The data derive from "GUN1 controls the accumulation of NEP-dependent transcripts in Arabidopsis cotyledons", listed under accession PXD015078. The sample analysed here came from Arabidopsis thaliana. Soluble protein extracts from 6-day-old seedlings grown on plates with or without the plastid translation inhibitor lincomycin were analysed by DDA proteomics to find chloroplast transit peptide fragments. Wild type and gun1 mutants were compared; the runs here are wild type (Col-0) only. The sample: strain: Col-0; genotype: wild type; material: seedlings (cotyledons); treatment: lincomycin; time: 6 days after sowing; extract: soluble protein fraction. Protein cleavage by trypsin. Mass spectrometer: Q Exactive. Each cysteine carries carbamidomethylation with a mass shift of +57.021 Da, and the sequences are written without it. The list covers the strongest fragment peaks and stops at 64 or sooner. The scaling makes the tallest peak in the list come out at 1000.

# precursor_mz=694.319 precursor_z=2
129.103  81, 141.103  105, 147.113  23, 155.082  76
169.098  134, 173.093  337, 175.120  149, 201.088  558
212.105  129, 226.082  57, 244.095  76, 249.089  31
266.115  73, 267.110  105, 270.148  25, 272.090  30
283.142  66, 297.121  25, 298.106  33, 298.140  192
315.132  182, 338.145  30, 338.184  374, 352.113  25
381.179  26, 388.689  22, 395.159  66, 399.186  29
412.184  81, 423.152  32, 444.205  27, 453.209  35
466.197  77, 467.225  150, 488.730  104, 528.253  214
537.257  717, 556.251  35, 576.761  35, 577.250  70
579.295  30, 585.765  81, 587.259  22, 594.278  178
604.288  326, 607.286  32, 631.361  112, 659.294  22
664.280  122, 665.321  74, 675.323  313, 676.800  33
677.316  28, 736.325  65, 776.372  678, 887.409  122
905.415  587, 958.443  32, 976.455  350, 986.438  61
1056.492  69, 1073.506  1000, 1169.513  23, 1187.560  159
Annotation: [(175.12, "y1"), (338.18, "y2"), (467.23, "y3"), (604.29, "y4"), (675.32, "y5"), (776.37, "y6"), (388.69, "y6^2+"), (905.42, "y7"), (453.21, "y7^2+"), (976.46, "y8"), (488.73, "y8^2+"), (1073.51, "y9"), (537.26, "y9^2+"), (1187.56, "y10"), (594.28, "y10^2+"), (201.09, "b2"), (315.13, "b3"), (412.18, "b4"), (587.26, "y4-17"), (887.41, "y7-18"), (444.21, "y7-18^2+"), (958.44, "y8-18"), (528.25, "y9-18^2+"), (585.77, "y10-17^2+"), (297.12, "b3-18"), (298.11, "b3-17"), (395.16, "b4-17"), (466.20, "b5-17"), (173.09, "a2"), (141.10, "PA-28 internal"), (169.10, "PA internal"), (212.11, "NP internal"), (226.08, "EN-18 internal"), (244.10, "EN internal"), (267.11, "HE internal"), (283.14, "NPA internal"), (298.14, "PAE internal"), (338.15, "AHE internal"), (399.19, "PAET internal"), (607.29, "PAETAH internal")]
Suggested sequence: AENPAETAHEYR
Probability: 99%
PTMs: none; Monoisotopic mass: 1386.6164 Da; Cleavages seen: 10 of 11; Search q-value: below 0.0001; Observed mass: 1386.623 Da